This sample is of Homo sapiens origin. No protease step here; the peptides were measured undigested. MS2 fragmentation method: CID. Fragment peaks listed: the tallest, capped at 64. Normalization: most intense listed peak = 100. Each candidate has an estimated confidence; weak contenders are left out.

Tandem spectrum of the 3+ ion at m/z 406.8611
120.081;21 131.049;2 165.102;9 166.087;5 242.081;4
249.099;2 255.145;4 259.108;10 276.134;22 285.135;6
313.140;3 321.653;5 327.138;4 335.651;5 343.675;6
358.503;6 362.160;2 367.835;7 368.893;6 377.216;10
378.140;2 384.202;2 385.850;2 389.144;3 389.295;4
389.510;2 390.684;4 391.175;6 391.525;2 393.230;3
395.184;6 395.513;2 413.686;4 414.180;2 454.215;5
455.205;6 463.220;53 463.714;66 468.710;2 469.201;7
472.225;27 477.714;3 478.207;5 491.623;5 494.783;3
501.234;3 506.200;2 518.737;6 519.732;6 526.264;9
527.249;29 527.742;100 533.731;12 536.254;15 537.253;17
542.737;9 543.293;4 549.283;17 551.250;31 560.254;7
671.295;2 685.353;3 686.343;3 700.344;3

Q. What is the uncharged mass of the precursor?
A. Multiplying (m/z − 1.00728) by 3 gives a neutral mass of 1217.561 Da.

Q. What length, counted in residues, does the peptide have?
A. 9 amino acid residues.

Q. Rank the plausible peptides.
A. FQQEHFFHV
Probability correct: 0.99
Alternatives: none close

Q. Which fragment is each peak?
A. 527.742 -> y8-NH3++; 463.714 -> y7-NH3++; 463.220 -> y7-H2O++; 551.250 -> b8++; 527.249 -> y8-H2O++; 472.225 -> y7++; 276.134 -> b2; 120.081 -> Imm-F; 549.283 -> y4; 536.254 -> y8++; 259.108 -> b2-NH3; 542.737 -> b8-NH3++; 343.675 -> y5++; 285.135 -> int(HF); 335.651 -> b5++; 255.145 -> y2; 327.138 -> b5-NH3++; 686.343 -> y5; 414.180 -> int(EHF); 384.202 -> y3-H2O

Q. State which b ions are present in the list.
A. b2, b5 and b8.

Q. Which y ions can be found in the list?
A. y2, y4, y5, y7 and y8.

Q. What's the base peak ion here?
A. m/z 527.742 is assigned as y8-NH3++, that is, the last 8 residues (QQEHFFHV), charge 2+ after loss of ammonia.